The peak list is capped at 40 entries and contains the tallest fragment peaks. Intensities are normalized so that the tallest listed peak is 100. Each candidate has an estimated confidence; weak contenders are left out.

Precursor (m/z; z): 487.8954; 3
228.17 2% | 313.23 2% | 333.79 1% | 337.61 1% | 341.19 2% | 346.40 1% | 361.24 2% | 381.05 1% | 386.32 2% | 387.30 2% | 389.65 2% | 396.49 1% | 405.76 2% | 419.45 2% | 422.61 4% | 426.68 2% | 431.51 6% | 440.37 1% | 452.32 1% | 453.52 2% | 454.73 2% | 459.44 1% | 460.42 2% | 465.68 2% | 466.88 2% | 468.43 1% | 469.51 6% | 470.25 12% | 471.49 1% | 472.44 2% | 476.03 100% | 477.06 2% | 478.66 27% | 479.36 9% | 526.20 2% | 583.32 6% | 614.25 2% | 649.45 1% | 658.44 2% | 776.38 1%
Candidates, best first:
1) YKDNLGSTGTM(+15.99)MK	0.45
2) YKDNLGSTGTMM(+15.99)K	0.40
The fragments leave the site open.
Neutral mass: 1460.664 Da
Matched peaks for the leading candidate:
583.32 y5

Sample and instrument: The study's record names Bathymodiolus thermophilus and Bathymodiolus azoricus. Sample details: material: gill tissue. Proteolysis: trypsin. Fragment masses are of low resolution, good to about 0.5 m/z.